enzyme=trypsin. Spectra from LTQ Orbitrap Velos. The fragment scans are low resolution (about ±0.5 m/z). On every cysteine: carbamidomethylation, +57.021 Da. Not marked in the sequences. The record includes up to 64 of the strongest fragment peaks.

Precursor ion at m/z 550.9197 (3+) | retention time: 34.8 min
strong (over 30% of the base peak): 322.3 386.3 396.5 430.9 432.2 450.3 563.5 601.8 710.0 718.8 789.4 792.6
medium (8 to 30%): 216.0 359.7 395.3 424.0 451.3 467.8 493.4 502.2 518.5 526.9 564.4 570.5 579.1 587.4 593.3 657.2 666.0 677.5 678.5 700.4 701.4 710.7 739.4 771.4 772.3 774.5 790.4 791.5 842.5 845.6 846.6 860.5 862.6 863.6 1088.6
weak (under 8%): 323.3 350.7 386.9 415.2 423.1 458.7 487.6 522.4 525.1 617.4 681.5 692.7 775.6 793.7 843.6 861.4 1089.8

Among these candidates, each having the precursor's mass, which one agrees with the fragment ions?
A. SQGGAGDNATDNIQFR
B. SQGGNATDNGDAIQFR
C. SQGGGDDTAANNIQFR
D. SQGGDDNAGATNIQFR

Choice C, SQGGGDDTAANNIQFR. The counts of b and y ions that match are 10 for A, 8 for B, 16 for C and 7 for D.

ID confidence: very high, 99%
Fragment annotation: 322.3 -> y_2, 350.7 -> b_8-H2O++, 359.7 -> b_8++, 386.3 -> b_9-H2O++, 395.3 -> b_9++, 396.5 -> y_6++, 430.9 -> b_10++, 450.3 -> y_3, 451.3 -> y_3 M+1, 502.2 -> b_6, 563.5 -> y_4, 564.4 -> y_4 M+1, 617.4 -> b_7, 677.5 -> y_5, 678.5 -> y_5 M+1, 718.8 -> y_14++, 771.4 -> b_9-H2O, 774.5 -> y_6-NH3, 775.6 -> y_6-NH3 M+1, 789.4 -> b_9, 790.4 -> b_9 M+1, 791.5 -> y_6, 842.5 -> b_10-H2O, 843.6 -> b_10-H2O M+1, 845.6 -> y_7-NH3, 846.6 -> y_7-NH3 M+1, 860.5 -> b_10, 861.4 -> b_10 M+1, 862.6 -> y_7, 1088.6 -> b_12, 1089.8 -> b_12 M+1